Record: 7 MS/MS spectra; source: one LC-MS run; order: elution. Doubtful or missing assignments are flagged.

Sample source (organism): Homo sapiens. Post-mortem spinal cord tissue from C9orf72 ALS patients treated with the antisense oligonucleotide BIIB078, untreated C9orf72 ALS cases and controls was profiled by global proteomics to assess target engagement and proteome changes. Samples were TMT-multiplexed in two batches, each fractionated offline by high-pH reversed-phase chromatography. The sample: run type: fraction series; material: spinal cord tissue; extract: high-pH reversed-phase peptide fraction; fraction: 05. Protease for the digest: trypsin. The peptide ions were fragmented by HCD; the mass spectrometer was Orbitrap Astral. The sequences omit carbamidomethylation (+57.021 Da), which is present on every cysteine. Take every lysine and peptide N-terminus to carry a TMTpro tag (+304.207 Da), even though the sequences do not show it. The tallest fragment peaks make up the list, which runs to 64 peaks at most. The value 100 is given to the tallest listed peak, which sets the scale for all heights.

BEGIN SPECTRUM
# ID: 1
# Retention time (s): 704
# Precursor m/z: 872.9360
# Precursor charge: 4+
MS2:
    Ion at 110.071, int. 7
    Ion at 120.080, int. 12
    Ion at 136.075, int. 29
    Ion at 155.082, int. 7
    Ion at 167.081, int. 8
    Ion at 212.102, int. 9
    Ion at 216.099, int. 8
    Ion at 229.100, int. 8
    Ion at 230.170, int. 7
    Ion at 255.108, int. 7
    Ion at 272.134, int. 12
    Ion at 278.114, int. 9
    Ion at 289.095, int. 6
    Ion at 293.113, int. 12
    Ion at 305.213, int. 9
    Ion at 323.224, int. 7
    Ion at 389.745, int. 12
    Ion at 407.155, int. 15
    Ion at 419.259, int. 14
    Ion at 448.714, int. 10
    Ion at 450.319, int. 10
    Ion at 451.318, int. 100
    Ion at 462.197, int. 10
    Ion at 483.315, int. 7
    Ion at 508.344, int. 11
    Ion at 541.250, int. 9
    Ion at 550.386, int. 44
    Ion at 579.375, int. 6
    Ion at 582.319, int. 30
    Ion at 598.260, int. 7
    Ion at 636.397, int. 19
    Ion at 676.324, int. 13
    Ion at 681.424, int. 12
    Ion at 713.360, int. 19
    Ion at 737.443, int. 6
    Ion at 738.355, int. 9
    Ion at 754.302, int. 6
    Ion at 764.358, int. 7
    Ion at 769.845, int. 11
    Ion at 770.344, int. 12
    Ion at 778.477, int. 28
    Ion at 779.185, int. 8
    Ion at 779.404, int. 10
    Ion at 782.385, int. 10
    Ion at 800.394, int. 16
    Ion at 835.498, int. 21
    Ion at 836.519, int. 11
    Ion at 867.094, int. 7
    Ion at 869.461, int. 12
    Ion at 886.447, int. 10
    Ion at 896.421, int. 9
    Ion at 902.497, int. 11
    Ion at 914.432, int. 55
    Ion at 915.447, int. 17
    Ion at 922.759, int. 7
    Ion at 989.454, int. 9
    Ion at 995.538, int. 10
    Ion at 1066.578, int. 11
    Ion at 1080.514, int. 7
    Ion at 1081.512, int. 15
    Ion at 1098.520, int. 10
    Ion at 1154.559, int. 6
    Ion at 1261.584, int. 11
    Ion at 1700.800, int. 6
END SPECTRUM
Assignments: 451.32 (y1 +K), 550.39 (y2 +V), 681.42 (y3 +M), 778.48 (y4 +P), 389.75 (y4++), 835.50 (y5 +G), 995.54 (y6 +C), 1066.58 (y7 +A), 419.26 (b1 +N), 582.32 (b2 +Y), 713.36 (b3 +M), 800.39 (b4 +S), 914.43 (b5 +N), 1098.52 (b7 +PS), 1261.58 (b8 +Y), 902.50 (y14-NH3++), 782.39 (b4-H2O), 896.42 (b5-H2O), 1080.51 (b7-H2O), 1081.51 (b7-NH3), 155.08 (int(GP)), 212.10 (int(NP)), 229.10 (int(PM)), 272.13 (int(N[Deamidated]R)), 278.11 (int(YN)), 289.10 (int(ACG)), 293.11 (int(YE)), 407.16 (int(NYE)), 462.20 (int(NPSY)), 754.30 (int(PSYNYE)), 136.08 (Imm-Y), 305.21 (whole tag)
Proposed sequence: NYMSNPSYNYEIVN[Deamidated]RASLACGPMVK isolated at M+1
Reliability: low
Also possible: NYMSNPSYN[Deamidated]YEIVNRASLACGPMVK isolated at M+1 (very low)
Protein's organism: Homo sapiens

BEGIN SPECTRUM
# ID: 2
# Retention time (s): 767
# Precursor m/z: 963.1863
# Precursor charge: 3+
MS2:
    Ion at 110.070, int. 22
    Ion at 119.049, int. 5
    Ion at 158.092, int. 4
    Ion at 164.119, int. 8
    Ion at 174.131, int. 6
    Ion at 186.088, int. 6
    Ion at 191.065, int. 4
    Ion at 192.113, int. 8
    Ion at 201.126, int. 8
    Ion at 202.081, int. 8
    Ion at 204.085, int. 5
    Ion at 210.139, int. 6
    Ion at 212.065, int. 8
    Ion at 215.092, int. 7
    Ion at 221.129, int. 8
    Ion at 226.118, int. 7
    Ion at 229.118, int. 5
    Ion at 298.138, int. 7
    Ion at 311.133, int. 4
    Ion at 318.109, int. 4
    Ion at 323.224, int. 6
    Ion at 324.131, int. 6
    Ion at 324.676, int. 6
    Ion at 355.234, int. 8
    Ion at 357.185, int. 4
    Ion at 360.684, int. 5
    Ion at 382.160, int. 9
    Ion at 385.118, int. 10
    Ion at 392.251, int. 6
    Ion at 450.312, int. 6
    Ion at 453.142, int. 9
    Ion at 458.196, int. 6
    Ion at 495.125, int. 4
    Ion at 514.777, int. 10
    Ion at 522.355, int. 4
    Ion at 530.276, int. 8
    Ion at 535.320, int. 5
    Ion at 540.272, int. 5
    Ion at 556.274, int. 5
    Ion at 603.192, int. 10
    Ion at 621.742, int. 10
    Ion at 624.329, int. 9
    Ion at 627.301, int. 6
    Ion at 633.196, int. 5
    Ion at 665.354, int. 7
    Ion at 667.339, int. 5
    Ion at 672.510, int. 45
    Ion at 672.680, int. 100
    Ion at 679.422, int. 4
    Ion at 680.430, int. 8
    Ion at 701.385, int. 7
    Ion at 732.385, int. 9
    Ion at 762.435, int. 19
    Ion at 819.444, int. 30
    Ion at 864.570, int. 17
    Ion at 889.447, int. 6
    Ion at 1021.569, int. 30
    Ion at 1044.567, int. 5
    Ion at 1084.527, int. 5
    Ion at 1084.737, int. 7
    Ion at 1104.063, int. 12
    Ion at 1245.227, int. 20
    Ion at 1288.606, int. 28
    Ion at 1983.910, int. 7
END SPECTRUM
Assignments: 522.36 (y2 +AK), 680.43 (y4 +SA), 762.44 (b5), 819.44 (b6 +G), 1044.57 (b8 +PQ)
Proposed sequence: ATDAVGPQLSLANCYEVLSAAK isolated at M+1
Reliability: low

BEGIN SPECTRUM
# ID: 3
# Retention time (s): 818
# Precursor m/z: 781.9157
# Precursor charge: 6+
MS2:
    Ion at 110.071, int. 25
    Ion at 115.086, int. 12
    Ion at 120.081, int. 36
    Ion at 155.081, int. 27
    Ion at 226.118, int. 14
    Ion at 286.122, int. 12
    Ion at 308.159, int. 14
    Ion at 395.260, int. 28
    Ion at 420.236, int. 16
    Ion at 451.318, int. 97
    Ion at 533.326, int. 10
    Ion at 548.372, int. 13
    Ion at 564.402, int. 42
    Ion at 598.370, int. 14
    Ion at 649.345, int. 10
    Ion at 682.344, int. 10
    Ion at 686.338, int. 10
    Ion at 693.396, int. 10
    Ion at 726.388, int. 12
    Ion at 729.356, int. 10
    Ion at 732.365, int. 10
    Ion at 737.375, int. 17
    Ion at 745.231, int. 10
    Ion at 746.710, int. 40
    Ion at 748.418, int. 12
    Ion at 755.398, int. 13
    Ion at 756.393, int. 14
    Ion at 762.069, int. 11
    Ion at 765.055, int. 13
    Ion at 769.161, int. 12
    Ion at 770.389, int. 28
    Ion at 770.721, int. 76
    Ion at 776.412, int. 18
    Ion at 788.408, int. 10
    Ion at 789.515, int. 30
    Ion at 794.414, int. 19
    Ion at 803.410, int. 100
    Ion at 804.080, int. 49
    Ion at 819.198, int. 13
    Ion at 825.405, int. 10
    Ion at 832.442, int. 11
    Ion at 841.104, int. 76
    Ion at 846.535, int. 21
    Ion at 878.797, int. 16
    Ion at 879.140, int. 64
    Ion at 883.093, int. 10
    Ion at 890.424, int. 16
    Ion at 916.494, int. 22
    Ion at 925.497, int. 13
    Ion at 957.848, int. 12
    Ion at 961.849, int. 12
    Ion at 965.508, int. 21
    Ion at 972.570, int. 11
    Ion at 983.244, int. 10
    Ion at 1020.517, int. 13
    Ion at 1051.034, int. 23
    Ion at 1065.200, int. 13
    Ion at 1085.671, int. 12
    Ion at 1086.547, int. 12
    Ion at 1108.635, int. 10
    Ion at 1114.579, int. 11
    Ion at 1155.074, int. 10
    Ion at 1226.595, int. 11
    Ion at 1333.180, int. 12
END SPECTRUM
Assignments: 451.32 (y1 +K), 564.40 (y2 +L), 789.52 (y4 +PQ), 395.26 (y4++), 846.54 (y5 +G), 1108.64 (y7 +DF), 770.39 (y12++), 972.57 (b7), 1085.67 (b8 +L), 693.40 (b10++ +HY), 1051.03 (b17++), 746.71 (b18+++ +H), 1155.07 (b19++ +A), 803.41 (b20+++ +V), 841.10 (b21+++ +L), 878.80 (b22+++ +L), 916.49 (b23+++ +L), 748.42 (b11-H2O++), 155.08 (int(PG)), 226.12 (int(PQ)), 286.12 (int(PGM)), 110.07 (Imm-H), 120.08 (Imm-F)
Proposed sequence: VAVNGVQLHYQQTGEGDHAVLLLPGMLGSGETDFGPQLK isolated at M+2
Reliability: high
Theoretical neutral mass: 4683.4616 Da | Bond coverage: 16 of 38 | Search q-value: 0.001 | Protein's organism: Homo sapiens

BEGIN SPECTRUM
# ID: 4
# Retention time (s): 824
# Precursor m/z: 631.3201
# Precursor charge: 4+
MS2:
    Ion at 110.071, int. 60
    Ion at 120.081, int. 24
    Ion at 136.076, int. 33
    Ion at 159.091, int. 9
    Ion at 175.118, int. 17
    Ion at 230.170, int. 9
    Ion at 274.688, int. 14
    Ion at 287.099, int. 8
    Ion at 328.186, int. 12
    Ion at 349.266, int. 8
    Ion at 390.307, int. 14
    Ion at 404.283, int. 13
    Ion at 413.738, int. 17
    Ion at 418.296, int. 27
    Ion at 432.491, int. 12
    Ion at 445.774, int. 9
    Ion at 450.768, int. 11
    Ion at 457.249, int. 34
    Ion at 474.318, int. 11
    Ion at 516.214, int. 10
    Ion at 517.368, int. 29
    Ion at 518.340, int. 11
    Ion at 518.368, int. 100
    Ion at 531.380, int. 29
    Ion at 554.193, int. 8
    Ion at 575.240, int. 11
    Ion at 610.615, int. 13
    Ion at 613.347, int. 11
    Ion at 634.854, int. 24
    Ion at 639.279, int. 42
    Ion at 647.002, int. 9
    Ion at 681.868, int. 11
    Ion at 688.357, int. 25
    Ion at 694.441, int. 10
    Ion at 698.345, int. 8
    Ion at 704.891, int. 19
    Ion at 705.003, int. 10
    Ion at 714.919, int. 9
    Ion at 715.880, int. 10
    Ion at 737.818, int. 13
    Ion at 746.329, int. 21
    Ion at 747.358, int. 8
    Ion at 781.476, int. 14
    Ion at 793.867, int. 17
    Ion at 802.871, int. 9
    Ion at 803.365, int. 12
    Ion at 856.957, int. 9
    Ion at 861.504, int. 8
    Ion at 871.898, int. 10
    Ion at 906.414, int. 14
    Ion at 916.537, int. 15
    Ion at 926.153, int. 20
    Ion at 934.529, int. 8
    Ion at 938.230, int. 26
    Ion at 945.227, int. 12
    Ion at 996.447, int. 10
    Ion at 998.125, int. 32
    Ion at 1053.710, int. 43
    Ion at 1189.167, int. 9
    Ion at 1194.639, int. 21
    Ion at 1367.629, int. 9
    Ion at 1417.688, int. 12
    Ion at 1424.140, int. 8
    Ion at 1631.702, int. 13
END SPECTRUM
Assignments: 175.12 (y1 +R), 457.25 (y4 +GPQ), 746.33 (y12++), 802.87 (y13++ +L), 996.45 (y16++ +YSH), 418.30 (b1 +I), 531.38 (b2 +L), 694.44 (b3 +Y), 781.48 (b4 +S), 715.88 (b9++), 737.82 (y12-NH3++), 793.87 (y13-H2O++), 450.77 (b5-H2O++), 390.31 (a1), 110.07 (Imm-H), 120.08 (Imm-F), 136.08 (Imm-Y), 803.37 (y13++ iso1)
Proposed sequence: ILYSHLVDYFPEFDGPQR, carrying a sodium ion in place of a proton (+21.982 Da) at an undetermined site
Reliability: high
Protein's organism: Homo sapiens

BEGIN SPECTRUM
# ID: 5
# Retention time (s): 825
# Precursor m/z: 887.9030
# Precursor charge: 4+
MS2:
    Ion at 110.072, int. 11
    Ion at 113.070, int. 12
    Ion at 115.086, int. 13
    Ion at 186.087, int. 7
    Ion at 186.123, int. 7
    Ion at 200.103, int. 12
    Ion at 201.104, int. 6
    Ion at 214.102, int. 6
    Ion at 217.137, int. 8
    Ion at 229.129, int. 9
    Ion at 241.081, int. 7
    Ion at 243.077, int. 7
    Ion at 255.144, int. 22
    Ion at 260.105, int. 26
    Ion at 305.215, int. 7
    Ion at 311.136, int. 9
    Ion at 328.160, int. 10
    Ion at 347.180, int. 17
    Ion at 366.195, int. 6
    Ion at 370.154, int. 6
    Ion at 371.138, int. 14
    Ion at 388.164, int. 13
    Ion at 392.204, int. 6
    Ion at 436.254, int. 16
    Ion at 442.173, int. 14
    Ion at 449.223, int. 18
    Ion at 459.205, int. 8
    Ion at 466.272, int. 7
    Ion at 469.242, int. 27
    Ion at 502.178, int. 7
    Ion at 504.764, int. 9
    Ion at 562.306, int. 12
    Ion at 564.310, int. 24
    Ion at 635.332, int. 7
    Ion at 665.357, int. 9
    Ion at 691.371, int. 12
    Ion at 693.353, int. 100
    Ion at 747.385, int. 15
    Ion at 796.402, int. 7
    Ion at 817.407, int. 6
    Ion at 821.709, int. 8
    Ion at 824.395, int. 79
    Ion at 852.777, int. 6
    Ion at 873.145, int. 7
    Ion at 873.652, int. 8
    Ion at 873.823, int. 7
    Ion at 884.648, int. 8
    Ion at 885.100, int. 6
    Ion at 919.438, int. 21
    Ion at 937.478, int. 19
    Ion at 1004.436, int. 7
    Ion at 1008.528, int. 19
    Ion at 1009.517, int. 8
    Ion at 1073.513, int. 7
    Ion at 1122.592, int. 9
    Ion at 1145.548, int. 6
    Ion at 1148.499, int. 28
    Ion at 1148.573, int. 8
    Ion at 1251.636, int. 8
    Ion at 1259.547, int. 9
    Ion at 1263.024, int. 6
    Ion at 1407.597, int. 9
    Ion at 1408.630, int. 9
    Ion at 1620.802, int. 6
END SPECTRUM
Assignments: 255.14 (y2 +HV), 392.20 (y3 +H), 449.22 (y4 +G), 562.31 (y5 +L), 747.39 (y8 +GGA), 919.44 (y10 +GD), 1148.50 (y13 +GGD), 1407.60 (y15 +MQ), 436.25 (b1 +M), 564.31 (b2 +Q), 693.35 (b3 +E), 824.40 (b4 +M), 937.48 (b5 +I), 1008.53 (b6 +A), 1259.55 (y14-NH3), 665.36 (a3), 796.40 (a4), 186.09 (int(QG)), 200.10 (int(QA)), 260.11 (int(MQ)), 388.16 (int(QMQ)), 110.07 (Imm-H), 305.22 (whole tag)
Proposed sequence: MQEMIARMQAQ[Deamidated]MQMQMQGGDGDGGALGHHV
Reliability: very low
Also possible: MQEMIARMQAQMQ[Deamidated]MQMQGGDGDGGALGHHV (very low); MQEMIARMQ[Deamidated]AQMQMQMQGGDGDGGALGHHV (very low); MQEMIARMQAQMQMQ[Deamidated]MQGGDGDGGALGHHV (very low)
Protein's organism: Homo sapiens

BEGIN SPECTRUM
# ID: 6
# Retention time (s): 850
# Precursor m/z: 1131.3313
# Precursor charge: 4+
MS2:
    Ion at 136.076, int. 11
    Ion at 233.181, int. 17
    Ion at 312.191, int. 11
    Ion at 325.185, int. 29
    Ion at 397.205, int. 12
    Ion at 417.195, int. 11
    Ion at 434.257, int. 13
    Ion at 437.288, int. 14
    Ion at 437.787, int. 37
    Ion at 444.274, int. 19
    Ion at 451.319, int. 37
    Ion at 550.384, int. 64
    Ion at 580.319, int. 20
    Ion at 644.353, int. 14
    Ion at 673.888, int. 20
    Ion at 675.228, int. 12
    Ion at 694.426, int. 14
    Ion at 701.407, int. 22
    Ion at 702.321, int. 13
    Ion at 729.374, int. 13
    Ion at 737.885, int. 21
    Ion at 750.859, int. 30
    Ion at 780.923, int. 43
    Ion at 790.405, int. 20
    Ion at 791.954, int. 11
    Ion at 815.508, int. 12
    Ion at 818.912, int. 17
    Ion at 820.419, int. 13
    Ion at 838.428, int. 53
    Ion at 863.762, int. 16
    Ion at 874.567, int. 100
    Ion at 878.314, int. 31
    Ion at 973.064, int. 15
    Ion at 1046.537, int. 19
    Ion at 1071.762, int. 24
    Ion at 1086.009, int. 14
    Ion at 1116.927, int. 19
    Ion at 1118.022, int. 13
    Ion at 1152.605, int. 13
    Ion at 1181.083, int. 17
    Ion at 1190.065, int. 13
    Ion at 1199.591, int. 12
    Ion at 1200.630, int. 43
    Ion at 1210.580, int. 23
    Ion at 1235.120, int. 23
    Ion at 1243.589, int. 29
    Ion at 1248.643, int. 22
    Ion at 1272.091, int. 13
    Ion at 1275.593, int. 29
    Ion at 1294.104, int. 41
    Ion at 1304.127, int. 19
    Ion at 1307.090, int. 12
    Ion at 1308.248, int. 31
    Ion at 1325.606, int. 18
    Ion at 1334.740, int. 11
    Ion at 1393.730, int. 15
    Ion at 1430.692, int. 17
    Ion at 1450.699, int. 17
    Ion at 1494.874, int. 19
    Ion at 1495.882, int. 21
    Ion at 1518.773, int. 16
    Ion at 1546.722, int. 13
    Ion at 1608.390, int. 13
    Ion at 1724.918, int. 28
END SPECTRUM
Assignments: 451.32 (y1 +K), 550.38 (y2 +V), 874.57 (y5 +PNI), 437.79 (y5++), 644.35 (b8++), 780.92 (b10++ +LC), 838.43 (b11++ +D), 1118.02 (b16++), 1210.58 (b18++ +QG), 1325.61 (b20++ +ET), 1430.69 (b22++ +PL), 1546.72 (b24++ +TM), 312.19 (int(TPL)), 325.19 (int(PVQ))
Proposed sequence: QTRPVQSWLCDPDAM[Oxidation]EQGETPLTMLQSQVPNIVK isolated at M+1
Reliability: moderate
Also possible: QTRPVQSWLCDP[Oxidation]DAMEQGETPLTMLQSQVPNIVK isolated at M+1 (very low)
Protein's organism: Homo sapiens

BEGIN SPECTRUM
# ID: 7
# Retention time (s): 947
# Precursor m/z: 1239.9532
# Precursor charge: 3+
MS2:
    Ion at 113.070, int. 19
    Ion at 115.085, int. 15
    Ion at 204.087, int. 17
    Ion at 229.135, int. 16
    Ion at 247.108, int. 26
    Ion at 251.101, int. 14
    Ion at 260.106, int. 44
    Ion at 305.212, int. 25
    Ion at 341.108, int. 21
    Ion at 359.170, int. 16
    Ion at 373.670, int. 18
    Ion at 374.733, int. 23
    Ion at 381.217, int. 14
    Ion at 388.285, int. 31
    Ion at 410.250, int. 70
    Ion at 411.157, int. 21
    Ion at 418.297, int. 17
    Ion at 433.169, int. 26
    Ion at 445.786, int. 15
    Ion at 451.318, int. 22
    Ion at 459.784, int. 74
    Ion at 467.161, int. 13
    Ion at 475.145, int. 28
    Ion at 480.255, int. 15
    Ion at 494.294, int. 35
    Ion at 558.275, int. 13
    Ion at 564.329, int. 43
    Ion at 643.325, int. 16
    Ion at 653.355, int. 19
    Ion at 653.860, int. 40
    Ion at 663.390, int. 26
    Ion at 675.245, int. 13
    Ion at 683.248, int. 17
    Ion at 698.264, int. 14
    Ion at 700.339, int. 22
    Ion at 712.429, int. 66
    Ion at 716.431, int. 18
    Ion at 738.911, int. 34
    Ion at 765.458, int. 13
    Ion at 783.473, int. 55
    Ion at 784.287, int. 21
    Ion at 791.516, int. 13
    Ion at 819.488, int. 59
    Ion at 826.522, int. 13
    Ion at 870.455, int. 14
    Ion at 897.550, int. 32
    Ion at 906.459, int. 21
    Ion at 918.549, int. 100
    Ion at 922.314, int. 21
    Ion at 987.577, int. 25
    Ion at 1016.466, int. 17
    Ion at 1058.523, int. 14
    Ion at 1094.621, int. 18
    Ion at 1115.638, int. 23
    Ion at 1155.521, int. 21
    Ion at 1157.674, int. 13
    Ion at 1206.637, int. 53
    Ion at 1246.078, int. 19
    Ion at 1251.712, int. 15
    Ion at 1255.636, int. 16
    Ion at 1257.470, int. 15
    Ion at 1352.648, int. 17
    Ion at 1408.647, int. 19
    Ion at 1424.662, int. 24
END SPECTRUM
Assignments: 451.32 (y1 +K), 712.43 (y3 +FN), 783.47 (y4 +A), 1255.64 (y8), 564.33 (b3 +STA), 819.49 (b6 +LAA), 918.55 (b7 +V), 1206.64 (b9 +CQ), 765.46 (y4-H2O), 1352.65 (y9-NH3), 467.16 (int(GMYD)), 305.21 (whole tag)
Proposed sequence: STALAAVCQVIGMYDYTAQNDDELAFNK isolated at M+1
Reliability: high
Theoretical neutral mass: 3715.8359 Da | Bond coverage: 8 of 27 | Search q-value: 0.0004 | Protein's organism: Homo sapiens